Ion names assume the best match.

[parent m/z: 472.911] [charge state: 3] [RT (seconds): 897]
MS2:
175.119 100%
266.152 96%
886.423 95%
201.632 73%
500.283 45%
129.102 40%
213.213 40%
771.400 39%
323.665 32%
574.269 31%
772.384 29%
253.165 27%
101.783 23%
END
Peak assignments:
y1 +R	175.12
y3++ +AR	201.63
y4++ +E	266.15
y5++ +D	323.67
y10++	574.27
b4	500.28
b7 +VGD	771.40
b8 +D	886.42
b2-NH3	253.17
Likeliest peptide: LRTEVGDDEARR
Posterior probability: 99%
Runners-up: nothing close
Modified residues: none
Calculated monoisotopic mass: 1415.7117 Da
Bonds covered: 6 of 11
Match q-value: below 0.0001
From protein: Phosphoenolpyruvate carboxylase (ppc, A0A4Y4BB56)
Location: 142-153
Stretches of unproven order: L1-R2, T3-E4, V5-D7, A10-R11

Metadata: Sampled organism(s): Microbacterium sp. Sample details: strain: Viu2A. The proteins underwent trypsin digestion. For these measurements the instrument was Q Exactive HF.